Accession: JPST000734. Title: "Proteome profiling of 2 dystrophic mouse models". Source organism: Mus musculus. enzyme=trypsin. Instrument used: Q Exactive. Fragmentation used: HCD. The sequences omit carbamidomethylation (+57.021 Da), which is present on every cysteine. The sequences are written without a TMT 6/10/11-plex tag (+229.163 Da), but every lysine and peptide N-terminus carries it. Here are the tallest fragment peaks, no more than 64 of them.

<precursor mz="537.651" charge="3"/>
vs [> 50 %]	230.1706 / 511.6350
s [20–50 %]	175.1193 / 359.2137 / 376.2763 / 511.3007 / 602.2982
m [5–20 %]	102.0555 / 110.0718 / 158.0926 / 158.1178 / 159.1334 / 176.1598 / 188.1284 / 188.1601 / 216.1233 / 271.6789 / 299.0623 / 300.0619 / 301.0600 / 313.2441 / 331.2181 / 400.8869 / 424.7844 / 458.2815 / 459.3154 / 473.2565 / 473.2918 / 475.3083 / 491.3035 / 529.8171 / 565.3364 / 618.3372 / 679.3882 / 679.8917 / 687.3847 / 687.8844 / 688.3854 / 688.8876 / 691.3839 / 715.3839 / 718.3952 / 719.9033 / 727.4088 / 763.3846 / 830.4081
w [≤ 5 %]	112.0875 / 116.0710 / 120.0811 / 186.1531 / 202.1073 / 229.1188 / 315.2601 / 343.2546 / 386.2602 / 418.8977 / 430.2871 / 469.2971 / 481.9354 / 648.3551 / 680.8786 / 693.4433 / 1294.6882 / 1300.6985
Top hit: EVW[Trp->Kynurenin]DKDK
Est. probability: 90%
Close rivals: n/a
Mods: oxidation to kynurenine on W3 | Elemental formula: C64[13C]12H122N13[15N]3O21 | Calculated monoisotopic mass: 1609.9284 Da | Bonds covered: 6 of 6 | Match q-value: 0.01 | Taxon: Mus musculus | Precursor neutral mass: 1609.931 Da
Fragment annotation: Imm-E (102.0555), tag ion (230.1706), a1 (331.2181), b1 (359.2137), y1 (376.2763), y3++ (424.7844), a2 (430.2871), b2 (458.2815), y2-H2O (473.2918), y2 (491.3035), b6++ (618.3372), b3 (648.3551), b4 (763.3846)